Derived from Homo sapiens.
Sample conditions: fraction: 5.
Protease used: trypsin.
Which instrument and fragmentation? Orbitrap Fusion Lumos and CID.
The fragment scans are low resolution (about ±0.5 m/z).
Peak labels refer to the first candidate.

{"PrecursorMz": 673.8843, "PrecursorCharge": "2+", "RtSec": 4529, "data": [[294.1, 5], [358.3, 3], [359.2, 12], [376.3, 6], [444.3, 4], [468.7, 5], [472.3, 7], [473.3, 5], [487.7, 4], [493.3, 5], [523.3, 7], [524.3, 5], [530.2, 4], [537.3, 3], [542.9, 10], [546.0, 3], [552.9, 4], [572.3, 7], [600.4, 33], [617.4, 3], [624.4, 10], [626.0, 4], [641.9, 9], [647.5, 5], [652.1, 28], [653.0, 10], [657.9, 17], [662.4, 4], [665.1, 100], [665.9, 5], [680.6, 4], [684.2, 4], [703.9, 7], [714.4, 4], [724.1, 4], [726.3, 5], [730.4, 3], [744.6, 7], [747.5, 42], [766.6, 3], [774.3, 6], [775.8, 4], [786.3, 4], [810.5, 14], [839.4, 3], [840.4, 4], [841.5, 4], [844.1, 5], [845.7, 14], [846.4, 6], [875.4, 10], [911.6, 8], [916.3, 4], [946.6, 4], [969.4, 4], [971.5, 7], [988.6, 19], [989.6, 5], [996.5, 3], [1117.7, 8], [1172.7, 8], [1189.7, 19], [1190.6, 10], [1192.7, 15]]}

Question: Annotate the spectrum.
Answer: y4 at 537.3, y6 +PL at 747.5, y7 +Q at 875.4, y8 +L at 988.6, b1 +[+229.1629]-E at 359.2, b2 +L at 472.3, b3 +Q at 600.4, b5 +PL at 810.5, b6 +T at 911.6, b8 +FN at 1172.7, y6-NH3 at 730.4, y8-NH3 at 971.5, a2 at 444.3, a3 at 572.3, precursor-H2O++ at 665.1, y8 isotope at 989.6

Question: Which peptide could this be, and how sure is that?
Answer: [+229.1629]-ELQPLTFNR (confident)

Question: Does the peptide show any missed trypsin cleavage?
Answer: None present.

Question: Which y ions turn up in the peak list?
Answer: y4, y6, y7 and y8.

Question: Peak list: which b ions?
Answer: b1, b2, b3, b5, b6 and b8.